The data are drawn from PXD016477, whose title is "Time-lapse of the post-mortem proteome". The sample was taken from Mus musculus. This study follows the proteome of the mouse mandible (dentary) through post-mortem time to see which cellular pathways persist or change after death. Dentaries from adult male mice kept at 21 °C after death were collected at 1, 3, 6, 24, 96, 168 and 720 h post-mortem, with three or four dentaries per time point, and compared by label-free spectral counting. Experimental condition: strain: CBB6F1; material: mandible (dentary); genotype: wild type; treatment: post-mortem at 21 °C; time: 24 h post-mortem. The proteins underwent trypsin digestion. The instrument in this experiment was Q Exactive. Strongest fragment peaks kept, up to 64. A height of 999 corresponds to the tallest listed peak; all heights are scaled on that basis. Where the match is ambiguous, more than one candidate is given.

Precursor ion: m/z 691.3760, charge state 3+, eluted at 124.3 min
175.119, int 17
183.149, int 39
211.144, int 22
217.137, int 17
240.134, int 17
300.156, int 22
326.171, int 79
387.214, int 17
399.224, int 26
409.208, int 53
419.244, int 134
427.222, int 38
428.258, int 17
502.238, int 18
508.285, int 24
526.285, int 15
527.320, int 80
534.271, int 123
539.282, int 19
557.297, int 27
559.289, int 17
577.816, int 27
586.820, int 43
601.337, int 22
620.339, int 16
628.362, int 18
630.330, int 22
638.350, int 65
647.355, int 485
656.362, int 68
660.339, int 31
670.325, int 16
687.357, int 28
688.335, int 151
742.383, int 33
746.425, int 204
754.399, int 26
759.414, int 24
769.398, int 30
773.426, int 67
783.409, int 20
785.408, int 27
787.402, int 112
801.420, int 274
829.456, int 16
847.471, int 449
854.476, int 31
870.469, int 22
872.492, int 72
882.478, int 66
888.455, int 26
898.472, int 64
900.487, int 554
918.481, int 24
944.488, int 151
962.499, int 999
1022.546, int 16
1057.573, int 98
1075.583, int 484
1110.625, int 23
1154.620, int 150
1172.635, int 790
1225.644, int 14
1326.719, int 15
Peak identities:
ion	m/z
y1	175.119
y3	419.244
y4	534.271
y5	647.355
y6	746.425
y7	847.471
y8	962.499
y9	1075.583
y10	1172.635
y10^2	586.820
b5	559.289
b6	688.335
b7	801.420
b8	900.487
b10	1110.625
b11	1225.644
y5-NH3	630.330
y7-H2O	829.456
y8-H2O	944.488
y9-H2O	1057.573
y10-H2O	1154.620
y10-H2O^2	577.816
b6-H2O	670.325
b7-H2O	783.409
b8-H2O	882.478
a2	217.137
a6	660.339
a7	773.426
a8	872.492
internal-PL-CO	183.149
internal-PL	211.144
internal-GEL	300.156
internal-PLD	326.171
internal-GELV	399.224
internal-PLDT	427.222
internal-PLDTV	526.285
Potential peptides:
1) IMEKGELVPLDTVLDMLR - 99%
PTMs: none
Error: +0.2 ppm
Share of listed intensity explained: 86%
Cleavages seen: 12 of 17
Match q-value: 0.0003
Source protein: Adenylate kinase isoenzyme 1 (Ak1, Q9R0Y5)
Position in protein: 60-77
Termini: one end was not made by the enzyme
Residues the ladder does not order: I1-G5, M16-L17